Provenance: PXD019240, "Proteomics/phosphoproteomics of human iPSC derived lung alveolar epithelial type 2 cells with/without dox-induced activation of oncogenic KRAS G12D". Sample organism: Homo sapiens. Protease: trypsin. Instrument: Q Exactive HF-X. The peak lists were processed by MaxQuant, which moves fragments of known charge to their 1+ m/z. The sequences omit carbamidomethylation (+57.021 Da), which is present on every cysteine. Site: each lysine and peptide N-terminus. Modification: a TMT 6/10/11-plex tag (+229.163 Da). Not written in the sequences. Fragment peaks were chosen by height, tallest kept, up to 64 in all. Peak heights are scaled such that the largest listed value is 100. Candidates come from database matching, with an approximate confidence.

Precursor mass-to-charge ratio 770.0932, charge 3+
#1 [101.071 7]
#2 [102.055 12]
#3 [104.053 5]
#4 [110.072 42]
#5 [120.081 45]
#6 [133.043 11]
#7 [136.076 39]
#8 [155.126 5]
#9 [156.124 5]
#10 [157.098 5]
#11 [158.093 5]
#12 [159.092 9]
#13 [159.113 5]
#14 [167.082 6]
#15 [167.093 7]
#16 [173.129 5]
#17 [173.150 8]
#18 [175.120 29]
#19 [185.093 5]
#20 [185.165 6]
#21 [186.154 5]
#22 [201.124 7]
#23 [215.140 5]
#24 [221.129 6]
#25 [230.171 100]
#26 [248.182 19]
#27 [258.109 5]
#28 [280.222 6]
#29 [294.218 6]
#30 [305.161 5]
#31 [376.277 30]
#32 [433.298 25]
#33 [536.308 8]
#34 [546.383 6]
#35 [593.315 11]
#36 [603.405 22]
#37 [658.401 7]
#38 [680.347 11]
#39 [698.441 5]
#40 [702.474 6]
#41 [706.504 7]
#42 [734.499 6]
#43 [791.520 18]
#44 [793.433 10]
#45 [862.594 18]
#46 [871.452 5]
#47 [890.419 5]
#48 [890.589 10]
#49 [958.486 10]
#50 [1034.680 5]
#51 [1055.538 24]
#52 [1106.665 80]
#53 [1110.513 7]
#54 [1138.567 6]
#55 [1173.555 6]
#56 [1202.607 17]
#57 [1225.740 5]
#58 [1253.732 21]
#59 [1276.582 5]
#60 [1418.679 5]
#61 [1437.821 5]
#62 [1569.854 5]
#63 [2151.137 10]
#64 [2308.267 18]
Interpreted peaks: 175.120 y1 +R; 871.452 y6; 958.486 y7 +S; 1055.538 y8 +P; 1202.607 y9 +F; 1418.679 y11 +TD; 294.218 b1(2+) +K; 734.499 b2 +F; 791.520 b3 +G; 890.589 b4 +V; 1106.665 b6 +TD; 1253.732 b7 +F; 1437.821 b9 +PS; 158.093 y1-NH3; 305.161 y2-NH3; 706.504 a2; 862.594 a4; 1225.740 a7; 2308.267 p; 120.081 imm F; 133.043 imm C(cam); 136.076 imm Y; 230.171 intact tag
Top candidate: KFGVTDFPSCYLLFR, 0.99
Modified residues: only the fixed ones; Molecular formula: C104[13C]8H168N22[15N]2O26S; Precursor mass error: +3.7 ppm; Intensity explained: 56%; Bond coverage: 9 of 14; Protein's organism: Homo sapiens; Neutral mass: 2307.258 Da; Order taken from the database: T5-D6, C10-F14